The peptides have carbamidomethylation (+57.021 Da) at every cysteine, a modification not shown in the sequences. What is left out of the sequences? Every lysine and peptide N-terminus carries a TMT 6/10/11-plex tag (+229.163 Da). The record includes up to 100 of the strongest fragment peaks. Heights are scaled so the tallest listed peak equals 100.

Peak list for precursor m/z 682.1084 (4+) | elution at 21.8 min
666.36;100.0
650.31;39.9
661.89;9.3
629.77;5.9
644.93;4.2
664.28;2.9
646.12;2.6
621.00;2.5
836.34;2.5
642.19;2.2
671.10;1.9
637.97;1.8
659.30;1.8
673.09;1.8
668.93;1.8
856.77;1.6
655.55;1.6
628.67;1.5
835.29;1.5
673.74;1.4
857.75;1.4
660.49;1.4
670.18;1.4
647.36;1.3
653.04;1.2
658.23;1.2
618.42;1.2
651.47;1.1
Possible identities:
1. RM(+15.99)QEIEEM(+15.99)EKESGPGQK 90%
Modifications: oxidation on M2 and oxidation on M8; Elemental formula: C105[13C]12H196N27[15N]3O39S2; Precursor mass error: +0.5 ppm; Cleavages seen: 1 of 16; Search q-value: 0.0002; Taxon: Homo sapiens; Observed mass: 2724.404 Da; Order not fixed by the main ion series: R1-E9, K10-K17
Assigned peaks: {"644.93": "y8++"}

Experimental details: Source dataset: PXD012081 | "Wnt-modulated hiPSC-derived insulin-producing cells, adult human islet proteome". Species: Homo sapiens. Sample conditions: run type: fraction series; material: hiPSC-derived pancreatic endocrine cells and adult pancreatic islets (mixed in TMT pool); extract: basic pH reversed-phase peptide fraction. Proteolytic enzyme: trypsin. Acquisition details: instrument Orbitrap Fusion, fragmentation CID. Low-resolution MS/MS; allow 0.5 m/z on fragment masses.